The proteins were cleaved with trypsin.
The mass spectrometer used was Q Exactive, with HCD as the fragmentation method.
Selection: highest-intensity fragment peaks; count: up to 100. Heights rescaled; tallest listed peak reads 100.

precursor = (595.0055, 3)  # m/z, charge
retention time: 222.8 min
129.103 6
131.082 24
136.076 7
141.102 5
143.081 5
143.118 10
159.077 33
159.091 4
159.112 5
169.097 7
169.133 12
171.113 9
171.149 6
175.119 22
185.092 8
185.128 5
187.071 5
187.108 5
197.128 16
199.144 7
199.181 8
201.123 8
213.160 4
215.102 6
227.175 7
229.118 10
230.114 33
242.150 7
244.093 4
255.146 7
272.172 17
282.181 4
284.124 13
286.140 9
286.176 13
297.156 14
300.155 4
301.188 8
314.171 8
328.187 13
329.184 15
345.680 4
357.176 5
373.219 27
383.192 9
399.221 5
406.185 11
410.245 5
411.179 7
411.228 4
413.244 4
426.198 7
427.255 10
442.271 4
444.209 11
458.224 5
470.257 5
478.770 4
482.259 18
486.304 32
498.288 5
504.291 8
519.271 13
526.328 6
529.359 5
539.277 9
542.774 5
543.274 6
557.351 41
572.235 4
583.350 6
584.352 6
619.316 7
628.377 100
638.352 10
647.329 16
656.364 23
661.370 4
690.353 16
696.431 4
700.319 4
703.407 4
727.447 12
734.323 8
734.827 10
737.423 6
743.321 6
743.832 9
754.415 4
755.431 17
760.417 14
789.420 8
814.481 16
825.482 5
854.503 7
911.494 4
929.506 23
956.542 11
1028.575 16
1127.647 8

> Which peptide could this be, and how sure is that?
SAAVDIVVVDSVAALTPR
Posterior probability: 0.99

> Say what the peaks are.
628.377 is y6, 159.077 is b2, 230.114 is b3, 486.304 is y4, 373.219 is y3, 131.082 is a2, 929.506 is y9, 656.364 is b7, 175.119 is y1, 755.431 is b8, 272.172 is y2, 1028.575 is y10, 814.481 is y8, 329.184 is b4, 328.187 is int. VDI, 286.176 is int. ALT, 727.447 is y7, 444.209 is b5, 143.118 is int. AV-CO, 427.255 is int. VDIV, 229.118 is int. DI, 638.352 is b7-H2O, 171.113 is int. AV, 286.140 is int. AVD, 301.188 is a4, 314.171 is int. VVD, 1127.647 is y11, 201.123 is int. DI-CO, 242.150 is int. AAV, 255.146 is y2-NH3, 426.198 is b5-H2O, 169.097 is int. SV-H2O, 199.144 is int. VV, 854.503 is b9, 737.423 is b8-H2O, 171.149 is int. VV-CO, 215.102 is int. VD, 187.108 is int. SV, 185.128 is int. AL, 357.176 is int. AAVD, 159.112 is int. SV-CO, 143.081 is int. AA, 399.221 is int. AVDI, 911.494 is y9-H2O, 213.160 is int. IV